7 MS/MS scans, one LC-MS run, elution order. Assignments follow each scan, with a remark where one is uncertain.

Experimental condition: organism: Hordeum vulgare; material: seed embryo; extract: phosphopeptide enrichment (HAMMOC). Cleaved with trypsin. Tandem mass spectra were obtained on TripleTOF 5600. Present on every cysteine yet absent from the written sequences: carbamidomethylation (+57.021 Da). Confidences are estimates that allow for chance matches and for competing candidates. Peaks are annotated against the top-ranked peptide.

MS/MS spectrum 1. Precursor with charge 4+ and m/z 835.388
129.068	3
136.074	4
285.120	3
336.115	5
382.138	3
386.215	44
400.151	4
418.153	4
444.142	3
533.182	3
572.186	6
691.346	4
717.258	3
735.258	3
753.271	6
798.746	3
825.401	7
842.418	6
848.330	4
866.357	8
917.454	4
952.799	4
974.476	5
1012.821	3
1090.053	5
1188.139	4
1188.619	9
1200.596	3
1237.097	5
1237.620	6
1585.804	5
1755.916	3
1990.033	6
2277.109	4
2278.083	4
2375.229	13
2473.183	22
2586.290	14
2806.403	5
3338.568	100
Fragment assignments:
b2	129.068
imm Y	136.074
b4-H2O	285.120
y4	386.215
b5-H2O	400.151
b5	418.153
b6	533.182
b7-H2O	572.186
b8-H2O	735.258
b8	753.271
b9-H2O	848.330
b9	866.357
y30+++	974.476
y31+++	1012.821
y24-H3PO4++	1090.053
y26++	1237.097
y17-H3PO4	1585.804
y19-H3PO4	1755.916
y24	2277.109
y26-H3PO4	2375.229
y26	2473.183
y27	2586.290
y29	2806.403
precursor	3338.568
Assignment: AGSSDDGYLPVTGAGHAVGEGGGHQLPARGT(ph)PGGR
Match probability: 85%
Other possibilities: AGSSDDGYLPVT(ph)GAGHAVGEGGGHQLPARGTPGGR, probability 5%
Too few site-determining ions to place the modification firmly.
Calculated monoisotopic mass: 3337.5225 Da
Stretches of unproven order: A1-G2, G7-Y8, P10-V11, T12-T31, P32-R35

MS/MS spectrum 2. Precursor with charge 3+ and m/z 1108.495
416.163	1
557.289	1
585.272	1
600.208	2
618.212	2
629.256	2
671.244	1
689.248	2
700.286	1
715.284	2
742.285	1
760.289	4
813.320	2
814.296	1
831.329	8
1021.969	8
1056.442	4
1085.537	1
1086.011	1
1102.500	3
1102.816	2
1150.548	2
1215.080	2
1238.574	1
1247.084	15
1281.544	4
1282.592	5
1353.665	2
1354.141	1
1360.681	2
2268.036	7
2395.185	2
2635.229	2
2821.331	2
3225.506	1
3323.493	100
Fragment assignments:
y5-H2O	557.289
b6-H2O	600.208
b6	618.212
b7-H2O	671.244
b7	689.248
b8-H2O	742.285
b8	760.289
b9-H2O	813.320
b9-NH3	814.296
b9	831.329
y18++	1021.969
b11	1056.442
y21-H3PO4++	1085.537
y20++	1086.011
precursor-H2O+++	1102.500
precursor-NH3+++	1102.816
y10	1150.548
y23-CH4SO++	1215.080
y23-NH3++	1238.574
y23++	1247.084
b14	1281.544
y24++	1282.592
y12	1360.681
y21	2268.036
y23-H3PO4	2395.185
y25	2635.229
y27	2821.331
precursor	3323.493
Assignment: AMDGQDAAAPQPGAPPHPSS(ph)PLTQQAM(ox)ELEGK
Match probability: 70%
Other possibilities: AMDGQDAAAPQPGAPPHPS(ph)SPLTQQAM(ox)ELEGK, probability 20%
Too few site-determining ions to place the modification firmly.

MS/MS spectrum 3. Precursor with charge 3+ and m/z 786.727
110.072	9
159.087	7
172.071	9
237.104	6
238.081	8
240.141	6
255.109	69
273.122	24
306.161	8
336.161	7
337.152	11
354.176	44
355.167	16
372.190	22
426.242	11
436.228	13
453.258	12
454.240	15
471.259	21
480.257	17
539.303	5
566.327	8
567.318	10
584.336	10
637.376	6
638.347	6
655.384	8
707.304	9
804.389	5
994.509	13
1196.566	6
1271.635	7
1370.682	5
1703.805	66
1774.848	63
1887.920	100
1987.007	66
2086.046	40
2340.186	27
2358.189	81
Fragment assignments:
imm H	110.072
b2	172.071
b3-H2O	255.109
b3	273.122
b4-H2O	354.176
b4-NH3	355.167
b4	372.190
b5-NH3	454.240
b5	471.259
y3	480.257
b6-H2O	566.327
b6-NH3	567.318
b6	584.336
b7-H2O	637.376
b7-NH3	638.347
b7	655.384
y13	1703.805
y14	1774.848
y15	1887.920
y16	1987.007
y17	2086.046
precursor	2358.189
Assignment: NGTVVLAPSNPRDEYQHWFK
Match probability: 90%
Calculated monoisotopic mass: 2357.1553 Da
Stretches of unproven order: N1-G2, P8-H17, W18-K20

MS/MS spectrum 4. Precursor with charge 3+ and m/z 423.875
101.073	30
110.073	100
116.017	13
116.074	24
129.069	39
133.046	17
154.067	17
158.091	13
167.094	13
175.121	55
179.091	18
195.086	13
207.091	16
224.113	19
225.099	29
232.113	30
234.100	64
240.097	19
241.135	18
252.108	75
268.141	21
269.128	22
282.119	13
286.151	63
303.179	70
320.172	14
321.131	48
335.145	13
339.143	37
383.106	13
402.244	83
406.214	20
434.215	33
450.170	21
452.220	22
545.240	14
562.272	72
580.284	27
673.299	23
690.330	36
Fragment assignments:
imm H	110.073
y1-NH3	158.091
int GH-CO	167.094
y1	175.121
int GH	195.086
a3	224.113
int HS	225.099
b3-H2O	234.100
b3	252.108
int GHS	282.119
y2-NH3	286.151
y2	303.179
b4-H2O	321.131
b4	339.143
y3	402.244
b5-H2O	434.215
b5	452.220
y4-NH3	545.240
y4	562.272
b6	580.284
y5-NH3	673.299
y5	690.330
Assignment: GGHSLQQCVQR
Match probability: 99%
Calculated monoisotopic mass: 1268.6044 Da
Stretches of unproven order: G1-H3

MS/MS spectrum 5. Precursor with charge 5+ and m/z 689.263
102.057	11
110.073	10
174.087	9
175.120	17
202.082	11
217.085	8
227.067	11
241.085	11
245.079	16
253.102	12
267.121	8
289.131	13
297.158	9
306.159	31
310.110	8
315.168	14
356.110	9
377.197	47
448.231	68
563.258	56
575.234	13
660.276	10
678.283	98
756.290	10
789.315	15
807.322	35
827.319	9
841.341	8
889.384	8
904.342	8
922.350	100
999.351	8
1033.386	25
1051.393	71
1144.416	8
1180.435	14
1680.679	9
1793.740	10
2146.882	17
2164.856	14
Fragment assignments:
imm H	110.073
a2	174.087
y1	175.120
b2	202.082
y2-NH3	289.131
b3-H2O	297.158
y2	306.159
int GHD	310.110
b3	315.168
y3	377.197
y4	448.231
y5	563.258
y6-H2O	660.276
y6	678.283
y7-H2O	789.315
y7	807.322
b9	889.384
y8-H2O	904.342
y8	922.350
y9-H2O	1033.386
y9	1051.393
y10	1180.435
b18	1793.740
b22-H3PO4	2164.856
Assignment: NSIAGHGHDHDHGQDTGGS(ph)NSTEEDEDDAAMR
Match probability: 35%
Other possibilities: NSIAGHGHDHDHGQDTGGSNS(ph)TEEDEDDAAMR, probability 30%; NSIAGHGHDHDHGQDT(ph)GGSNSTEEDEDDAAMR, probability 15%; NSIAGHGHDHDHGQDTGGSNST(ph)EEDEDDAAMR, probability 5%
Too few site-determining ions to place the modification firmly.

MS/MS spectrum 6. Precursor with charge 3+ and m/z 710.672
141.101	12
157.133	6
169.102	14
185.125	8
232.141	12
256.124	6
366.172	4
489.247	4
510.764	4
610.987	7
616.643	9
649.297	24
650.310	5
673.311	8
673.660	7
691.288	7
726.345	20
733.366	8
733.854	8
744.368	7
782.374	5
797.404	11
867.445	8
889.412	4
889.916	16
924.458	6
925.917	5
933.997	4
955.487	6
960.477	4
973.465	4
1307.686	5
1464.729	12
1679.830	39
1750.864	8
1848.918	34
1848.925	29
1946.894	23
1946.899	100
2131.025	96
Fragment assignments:
a2	157.133
b2	185.125
y2	232.141
y4	489.247
y9-NH3++	510.764
y7-H2O	726.345
b14-H2O++	733.366
b14-NH3++	733.854
y7	744.368
y16++	889.412
y18-H3PO4++	924.458
y18++	973.465
y14-H3PO4	1464.729
y16-H3PO4	1679.830
y17-H3PO4	1750.864
Assignment: IAPASQS(ph)ASSLHRPASQEGR
Match probability: 30%
Other possibilities: IAPASQSASS(ph)LHRPASQEGR, probability 25%; IAPASQSAS(ph)SLHRPASQEGR, probability 20%; IAPAS(ph)QSASSLHRPASQEGR, probability 15%
Too few site-determining ions to place the modification firmly.

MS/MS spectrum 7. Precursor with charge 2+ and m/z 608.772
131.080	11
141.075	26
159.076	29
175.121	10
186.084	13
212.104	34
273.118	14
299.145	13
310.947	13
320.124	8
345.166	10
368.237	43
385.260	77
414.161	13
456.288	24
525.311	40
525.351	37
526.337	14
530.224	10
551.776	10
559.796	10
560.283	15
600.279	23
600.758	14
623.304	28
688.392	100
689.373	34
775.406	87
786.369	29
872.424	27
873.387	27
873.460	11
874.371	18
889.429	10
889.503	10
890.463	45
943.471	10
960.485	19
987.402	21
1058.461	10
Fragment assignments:
a2	131.080
b2	159.076
y1	175.121
b3-H2O	212.104
int SAN	273.118
y3	385.260
b5-NH3	414.161
y4	456.288
y5-H3PO4	525.311
y7-H3PO4	775.406
y6	786.369
y7	873.387
y9-H3PO4	960.485
y9	1058.461
Assignment: ASANSYS(ph)APIR
Match probability: 99%
Calculated monoisotopic mass: 1215.5285 Da
Stretches of unproven order: A1-S2, A3-N4, Y6-S7, P9-I10